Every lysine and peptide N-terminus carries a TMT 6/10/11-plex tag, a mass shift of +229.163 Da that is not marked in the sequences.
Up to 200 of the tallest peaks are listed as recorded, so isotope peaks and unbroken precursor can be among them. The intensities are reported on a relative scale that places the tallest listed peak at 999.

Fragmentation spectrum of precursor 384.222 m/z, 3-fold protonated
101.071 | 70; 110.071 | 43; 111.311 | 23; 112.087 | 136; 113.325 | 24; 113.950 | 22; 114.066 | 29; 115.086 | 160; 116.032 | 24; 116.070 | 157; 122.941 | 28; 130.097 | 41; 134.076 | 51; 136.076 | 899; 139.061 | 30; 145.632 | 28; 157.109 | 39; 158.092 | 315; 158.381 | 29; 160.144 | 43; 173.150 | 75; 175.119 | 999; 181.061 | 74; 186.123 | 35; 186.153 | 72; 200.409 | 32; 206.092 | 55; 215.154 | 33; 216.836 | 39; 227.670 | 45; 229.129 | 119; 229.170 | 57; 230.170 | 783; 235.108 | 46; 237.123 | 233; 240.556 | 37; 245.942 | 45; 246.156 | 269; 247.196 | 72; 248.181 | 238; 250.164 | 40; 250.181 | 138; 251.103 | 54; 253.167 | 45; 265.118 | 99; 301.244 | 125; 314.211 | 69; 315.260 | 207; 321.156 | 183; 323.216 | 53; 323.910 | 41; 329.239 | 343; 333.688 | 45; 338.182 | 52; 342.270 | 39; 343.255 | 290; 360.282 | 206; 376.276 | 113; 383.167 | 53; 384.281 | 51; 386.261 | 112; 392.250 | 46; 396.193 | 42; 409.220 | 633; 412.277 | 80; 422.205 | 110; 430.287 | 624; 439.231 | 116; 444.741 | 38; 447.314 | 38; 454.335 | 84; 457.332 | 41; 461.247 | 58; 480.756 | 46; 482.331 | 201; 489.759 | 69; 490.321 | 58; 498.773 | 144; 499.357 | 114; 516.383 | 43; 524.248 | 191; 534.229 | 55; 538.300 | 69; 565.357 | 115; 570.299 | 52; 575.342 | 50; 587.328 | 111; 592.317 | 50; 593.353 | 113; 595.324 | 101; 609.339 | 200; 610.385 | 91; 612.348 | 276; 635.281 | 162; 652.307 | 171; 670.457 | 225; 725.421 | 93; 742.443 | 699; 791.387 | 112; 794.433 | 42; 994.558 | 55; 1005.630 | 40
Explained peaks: 101.071 Q immonium, 112.087 R-NH3 immonium, 136.076 Y immonium, 157.109 y1-H2O, 158.092 y1-NH3, 175.119 y1, 229.129 y2-NH3, 230.170 tag ion, 235.108 internal-YA, 246.156 y2, 250.181 b2++, 314.211 b3++, 315.260 a1, 343.255 b1, 396.193 y6-NH3++, 409.220 y3, 444.741 b5-NH3++, 482.331 b2-NH3, 499.357 b2, 524.248 y4, 610.385 b3-NH3, 635.281 y5-NH3, 652.307 y5, 725.421 b4-NH3, 742.443 b4, 791.387 y6-NH3
Possible identities: {"LRQDYAR": "99%"}
Mods: only the fixed ones | Matched intensity: 51% | Precursor neutral mass: 1149.644 Da

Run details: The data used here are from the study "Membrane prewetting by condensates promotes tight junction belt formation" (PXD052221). The sample material stems from Canis lupus familiaris. The sample: strain: MDCK-II. Protease for the digest: trypsin. Note that the instrument was Orbitrap Fusion Lumos.